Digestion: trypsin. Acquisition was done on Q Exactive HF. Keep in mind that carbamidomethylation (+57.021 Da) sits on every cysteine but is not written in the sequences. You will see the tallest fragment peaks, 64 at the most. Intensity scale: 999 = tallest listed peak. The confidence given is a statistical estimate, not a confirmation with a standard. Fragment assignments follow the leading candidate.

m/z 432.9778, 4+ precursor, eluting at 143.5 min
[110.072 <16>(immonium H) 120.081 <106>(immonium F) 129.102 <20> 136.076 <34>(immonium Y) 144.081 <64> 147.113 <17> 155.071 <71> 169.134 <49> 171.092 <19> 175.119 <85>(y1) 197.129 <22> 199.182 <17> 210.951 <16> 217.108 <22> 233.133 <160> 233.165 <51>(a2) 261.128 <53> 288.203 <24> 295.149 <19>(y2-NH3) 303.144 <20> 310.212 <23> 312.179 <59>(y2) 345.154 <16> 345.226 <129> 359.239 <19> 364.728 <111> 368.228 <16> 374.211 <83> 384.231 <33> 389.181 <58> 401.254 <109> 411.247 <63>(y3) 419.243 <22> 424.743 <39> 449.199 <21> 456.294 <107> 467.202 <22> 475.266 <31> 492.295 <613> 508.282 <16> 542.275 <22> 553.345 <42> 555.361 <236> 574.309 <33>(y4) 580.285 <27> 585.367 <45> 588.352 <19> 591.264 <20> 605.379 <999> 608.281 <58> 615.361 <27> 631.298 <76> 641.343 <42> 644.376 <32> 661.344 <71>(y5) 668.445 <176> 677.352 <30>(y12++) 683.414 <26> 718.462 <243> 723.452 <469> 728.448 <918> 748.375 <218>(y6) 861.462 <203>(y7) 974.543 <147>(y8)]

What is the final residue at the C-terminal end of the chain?
It is arginine (R).

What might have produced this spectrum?
FLDGANHLLSSYVHR (confidence 99%)
Probably co-isolated: M(ox)LLFGLR, charge 2, m/z 433.25; its peaks: 261.128 is b2, 288.203 is y2, 345.226 is y3, 374.211 is b3, 492.295 is y4, 605.379 is y5, 718.462 is y6